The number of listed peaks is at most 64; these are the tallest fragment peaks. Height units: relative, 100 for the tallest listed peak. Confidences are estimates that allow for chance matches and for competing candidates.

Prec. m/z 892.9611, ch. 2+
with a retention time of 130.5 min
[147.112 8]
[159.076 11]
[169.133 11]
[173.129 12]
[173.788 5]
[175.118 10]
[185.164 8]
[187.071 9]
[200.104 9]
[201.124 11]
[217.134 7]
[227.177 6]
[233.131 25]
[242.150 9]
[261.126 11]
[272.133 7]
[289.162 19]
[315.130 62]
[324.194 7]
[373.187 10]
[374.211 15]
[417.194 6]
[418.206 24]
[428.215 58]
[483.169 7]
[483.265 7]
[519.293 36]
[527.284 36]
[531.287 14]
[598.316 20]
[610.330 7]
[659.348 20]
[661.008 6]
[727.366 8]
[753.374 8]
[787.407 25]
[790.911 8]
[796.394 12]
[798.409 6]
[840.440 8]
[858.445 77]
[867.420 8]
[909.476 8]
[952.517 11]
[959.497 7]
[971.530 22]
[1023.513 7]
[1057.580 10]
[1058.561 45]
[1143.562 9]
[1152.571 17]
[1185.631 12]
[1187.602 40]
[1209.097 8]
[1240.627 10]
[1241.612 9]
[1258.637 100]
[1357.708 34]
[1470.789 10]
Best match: DAQLVAESIAQQLENR 99%
Molecular formula: C74H125N23O28
Monoisotopic mass: 1783.9064 Da
Precursor error: +0.7 ppm
Matched intensity: 72%
Backbone bonds with an ion: 14 of 15
Protein: Small ribosomal subunit protein uS3 (rpsC, C0CVI0)
Precursor neutral mass: 1783.908 Da
Stretches of unproven order: D1-A2
Peaks accounted for: 159.076 -> a2 | 173.129 -> internal-SI-CO | 175.118 -> y1 | 187.071 -> b2 | 200.104 -> internal-AQ | 201.124 -> internal-SI | 242.150 -> internal-QL | 272.133 -> y2-NH3 | 289.162 -> y2 | 315.130 -> b3 | 418.206 -> y3 | 428.215 -> b4 | 527.284 -> b5 | 531.287 -> y4 | 598.316 -> b6 | 659.348 -> y5 | 727.366 -> b7 | 787.407 -> y6 | 796.394 -> b8-H2O | 840.440 -> y7-H2O | 858.445 -> y7 | 909.476 -> b9-H2O | 971.530 -> y8 | 1058.561 -> y9 | 1187.602 -> y10 | 1240.627 -> y11-H2O | 1241.612 -> y11-NH3 | 1258.637 -> y11 | 1357.708 -> y12 | 1470.789 -> y13

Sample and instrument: Experimental condition: material: cell lysate; treatment: vehicle (DMSO); time: 4 h. enzyme=trypsin. Instrument used: Orbitrap Fusion.